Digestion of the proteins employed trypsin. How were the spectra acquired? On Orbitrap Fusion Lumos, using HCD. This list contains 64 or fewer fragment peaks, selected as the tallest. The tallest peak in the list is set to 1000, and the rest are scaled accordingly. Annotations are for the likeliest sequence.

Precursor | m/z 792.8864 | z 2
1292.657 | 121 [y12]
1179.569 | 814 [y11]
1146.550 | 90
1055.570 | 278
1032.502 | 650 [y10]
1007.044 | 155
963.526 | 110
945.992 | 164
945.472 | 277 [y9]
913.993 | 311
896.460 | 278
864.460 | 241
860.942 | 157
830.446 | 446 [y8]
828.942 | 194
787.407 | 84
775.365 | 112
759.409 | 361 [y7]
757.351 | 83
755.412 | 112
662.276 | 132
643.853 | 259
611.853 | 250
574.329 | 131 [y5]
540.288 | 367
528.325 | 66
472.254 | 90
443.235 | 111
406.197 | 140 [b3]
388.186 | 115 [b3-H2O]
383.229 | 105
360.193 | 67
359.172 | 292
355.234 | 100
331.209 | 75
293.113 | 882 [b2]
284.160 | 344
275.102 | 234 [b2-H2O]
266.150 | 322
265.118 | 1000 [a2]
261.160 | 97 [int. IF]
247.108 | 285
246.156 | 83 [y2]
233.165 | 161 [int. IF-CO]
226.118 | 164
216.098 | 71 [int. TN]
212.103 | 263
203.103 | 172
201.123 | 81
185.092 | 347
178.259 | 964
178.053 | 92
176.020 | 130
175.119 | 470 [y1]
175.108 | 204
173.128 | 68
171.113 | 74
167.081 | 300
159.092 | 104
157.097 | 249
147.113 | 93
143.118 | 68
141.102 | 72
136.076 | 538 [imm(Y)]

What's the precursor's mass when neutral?
1583.758 Da [(m/z − 1.00728) × 2].

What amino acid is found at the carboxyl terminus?
Residue: arginine (R).

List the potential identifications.
1. EYIFSDAGQTNLAR [almost certain, 99%]

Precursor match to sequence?
Error +0.2 ppm vs. calculated m/z 792.8863.

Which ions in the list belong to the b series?
b2 and b3.

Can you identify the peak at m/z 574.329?
The identity of the m/z 574.329 peak is y5: the last 5 residues (TNLAR), charge 1+.

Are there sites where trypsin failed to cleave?
Missed sites: 0.